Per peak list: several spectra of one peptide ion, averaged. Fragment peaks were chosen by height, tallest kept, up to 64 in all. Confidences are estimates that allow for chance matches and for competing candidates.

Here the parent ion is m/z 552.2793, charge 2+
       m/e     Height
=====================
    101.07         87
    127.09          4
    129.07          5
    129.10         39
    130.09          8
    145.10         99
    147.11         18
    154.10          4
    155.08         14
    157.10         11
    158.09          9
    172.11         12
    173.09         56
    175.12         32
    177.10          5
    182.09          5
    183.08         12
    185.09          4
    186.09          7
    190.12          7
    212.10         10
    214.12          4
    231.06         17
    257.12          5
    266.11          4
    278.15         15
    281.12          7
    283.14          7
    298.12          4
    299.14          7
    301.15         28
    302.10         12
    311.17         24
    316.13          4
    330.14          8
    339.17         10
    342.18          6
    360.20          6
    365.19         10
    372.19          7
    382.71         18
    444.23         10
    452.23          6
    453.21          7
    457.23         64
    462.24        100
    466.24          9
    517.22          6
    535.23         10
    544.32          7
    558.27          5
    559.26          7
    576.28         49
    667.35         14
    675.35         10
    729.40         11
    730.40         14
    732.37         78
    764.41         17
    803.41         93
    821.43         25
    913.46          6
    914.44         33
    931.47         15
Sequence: TAQAGVNPSMK - 99%
Mods: none; Calculated monoisotopic mass: 1102.5441 Da; Explained intensity: 77%; Bonds covered: 9 of 10; Order not fixed by the main ion series: T1-A2
Annotated peaks: 147.11 y1, 278.15 y2, 365.19 y3, 462.24 y4, 576.28 y5, 675.35 y6, 732.37 y7, 803.41 y8, 931.47 y9, 466.24 y9++, 173.09 b2, 301.15 b3, 372.19 b4, 129.10 y1-H2O, 130.09 y1-NH3, 444.23 y4-H2O, 558.27 y5-H2O, 559.26 y5-NH3, 913.46 y9-H2O, 914.44 y9-NH3, 457.23 y9-H2O++, 155.08 b2-H2O, 283.14 b3-H2O, 145.10 a2, 129.07 internal AG, 157.10 internal GV, 185.09 internal PS, 212.10 internal NP, 214.12 internal VN, 257.12 internal QAG, 281.12 internal NPS-H2O, 298.12 internal PSM-H2O, 299.14 internal NPS, 311.17 internal VNP, 316.13 internal PSM, 342.18 internal AGVN, 101.07 Imm-Q

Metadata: Source species: Escherichia coli. Peptides were fragmented with HCD.